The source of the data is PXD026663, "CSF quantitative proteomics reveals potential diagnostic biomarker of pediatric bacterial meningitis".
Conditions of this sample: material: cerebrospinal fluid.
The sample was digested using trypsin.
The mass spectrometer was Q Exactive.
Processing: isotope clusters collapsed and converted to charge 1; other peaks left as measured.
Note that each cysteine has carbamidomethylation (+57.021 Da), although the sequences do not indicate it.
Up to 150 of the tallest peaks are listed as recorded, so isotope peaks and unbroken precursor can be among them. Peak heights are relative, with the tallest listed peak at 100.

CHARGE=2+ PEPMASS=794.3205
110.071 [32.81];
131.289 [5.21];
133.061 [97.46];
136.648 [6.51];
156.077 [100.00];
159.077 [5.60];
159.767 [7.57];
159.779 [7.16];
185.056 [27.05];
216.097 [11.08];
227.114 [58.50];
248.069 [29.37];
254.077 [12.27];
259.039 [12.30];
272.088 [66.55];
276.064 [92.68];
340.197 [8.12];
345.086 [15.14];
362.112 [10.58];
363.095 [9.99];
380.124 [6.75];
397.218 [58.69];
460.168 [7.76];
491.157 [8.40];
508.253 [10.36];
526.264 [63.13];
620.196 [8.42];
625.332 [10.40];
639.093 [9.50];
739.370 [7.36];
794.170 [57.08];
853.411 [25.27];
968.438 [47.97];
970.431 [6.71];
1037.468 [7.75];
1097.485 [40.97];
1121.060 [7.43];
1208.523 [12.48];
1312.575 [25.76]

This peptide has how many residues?
14 amino acid residues.

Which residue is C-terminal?
Histidine, H.

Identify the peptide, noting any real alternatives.
1) DCSQEDNNVEGLAH (firm, 99%)

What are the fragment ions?
y1 (156.077); y2 (227.114); y3 (340.197); y4 (397.218); y5 (526.264); y6 (625.332); y7 (739.370); y8 (853.411); y9 (968.438); y10 (1097.485); y12 (1312.575); b2 (276.064); b3 (363.095); b4 (491.157); b5 (620.196); y5-H2O (508.253); y11-NH3 (1208.523); b3-H2O (345.086); a2 (248.069); int SQ (216.097); int SQED (460.168); H immonium (110.071)